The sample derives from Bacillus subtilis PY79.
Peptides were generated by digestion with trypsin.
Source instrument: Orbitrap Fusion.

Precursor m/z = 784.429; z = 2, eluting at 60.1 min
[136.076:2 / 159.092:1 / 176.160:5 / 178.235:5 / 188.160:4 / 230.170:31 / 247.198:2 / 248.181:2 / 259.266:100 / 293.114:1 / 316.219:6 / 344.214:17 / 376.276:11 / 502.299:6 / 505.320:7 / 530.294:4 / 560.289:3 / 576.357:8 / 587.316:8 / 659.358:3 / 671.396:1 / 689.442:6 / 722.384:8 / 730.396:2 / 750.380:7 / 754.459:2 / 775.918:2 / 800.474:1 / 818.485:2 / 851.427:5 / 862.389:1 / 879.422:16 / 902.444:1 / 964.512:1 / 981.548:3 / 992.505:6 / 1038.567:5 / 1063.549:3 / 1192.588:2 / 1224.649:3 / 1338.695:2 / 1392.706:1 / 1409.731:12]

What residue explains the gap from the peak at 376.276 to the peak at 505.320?
The two peaks differ by 129.044; this matches glutamate (E), residue mass 129.043.

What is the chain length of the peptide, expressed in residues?
9 residues long.

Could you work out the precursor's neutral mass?
Taking the proton mass 1.00728 off the m/z and then multiplying by 2 gives 1566.843 Da.

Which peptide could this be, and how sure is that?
{"(+229.16)-NWGYELAEK(+229.16)": 0.99}

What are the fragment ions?
y_1: 376.276
y_2: 505.320
y_3: 576.357
y_4: 689.442
y_5: 818.485
y_6: 981.548
y_7: 1038.567
y_8: 1224.649
b_1: 344.214
b_2: 530.294
b_3: 587.316
b_4: 750.380
b_5: 879.422
b_6: 992.505
b_7: 1063.549
b_8: 1192.588
y_5-H2O: 800.474
b_5-NH3: 862.389
a_1: 316.219
a_2: 502.299
a_4: 722.384
a_5: 851.427
a_6: 964.512
p-NH3++: 775.918
internal YE: 293.114
Imm-Y: 136.076
Imm-W: 159.092
intact tag: 230.170

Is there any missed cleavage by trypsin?
The peptide contains none.

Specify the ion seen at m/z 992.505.
The ion at m/z 992.505 is b_6, corresponding to the first 6 residues (NWGYEL), charge 1+.

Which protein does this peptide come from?
Isocitrate dehydrogenase [NADP] (icd, P39126), residues 234 to 242.